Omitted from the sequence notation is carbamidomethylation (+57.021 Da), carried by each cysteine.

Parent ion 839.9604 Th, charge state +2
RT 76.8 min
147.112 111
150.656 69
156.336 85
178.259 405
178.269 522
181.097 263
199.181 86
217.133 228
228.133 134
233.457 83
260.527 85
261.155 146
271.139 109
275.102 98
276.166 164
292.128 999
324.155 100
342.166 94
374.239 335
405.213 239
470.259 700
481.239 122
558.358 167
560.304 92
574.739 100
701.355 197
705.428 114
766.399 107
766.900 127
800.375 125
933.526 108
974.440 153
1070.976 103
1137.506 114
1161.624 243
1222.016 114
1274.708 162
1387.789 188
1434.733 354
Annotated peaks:
147.112  y1
261.155  y2
275.102  b2-NH3
292.128  b2
374.239  y3
405.213  b3
558.358  y5
705.428  y6
1161.624  y10
1274.708  y11
1387.789  y12
Top candidate: YQILNNEVFAILNK
Estimated confidence: 0.99
Alternative assignments: none
Modifications: none
Elemental formula: C78H123N19O22
Precursor error: -1.6 ppm
Cleavages seen: 8 of 13

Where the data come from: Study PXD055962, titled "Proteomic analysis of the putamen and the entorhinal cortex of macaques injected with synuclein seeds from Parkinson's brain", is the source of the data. Conditions of this sample: organism: Papio (baboon). The proteins were cleaved with trypsin. Instrument: Orbitrap Fusion Lumos (fragmentation by HCD).